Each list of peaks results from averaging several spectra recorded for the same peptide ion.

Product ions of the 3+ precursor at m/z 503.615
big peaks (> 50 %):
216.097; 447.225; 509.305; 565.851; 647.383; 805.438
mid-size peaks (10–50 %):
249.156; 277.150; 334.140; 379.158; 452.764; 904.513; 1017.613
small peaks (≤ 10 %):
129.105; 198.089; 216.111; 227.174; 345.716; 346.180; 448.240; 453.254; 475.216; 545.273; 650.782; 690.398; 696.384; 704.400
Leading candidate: TNYLLVDNKTTVK
Probability correct: 99%
Modifications: none
Calculated monoisotopic mass: 1507.8246 Da
Matched intensity: 79%
Labelled peaks: 129.105 [y1-H2O]; 198.089 [b2-H2O]; 216.097 [b2]; 227.174 [LL internal]; 345.716 [y6++]; 379.158 [b3]; 452.764 [y8++]; 475.216 [b4-NH3]; 509.305 [y9++]; 565.851 [y10++]; 647.383 [y11++]; 690.398 [y6]; 704.400 [b6]; 805.438 [y7]; 904.513 [y8]; 1017.613 [y9]

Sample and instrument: Organism of origin: Zea mays. How were the ions fragmented? By CID.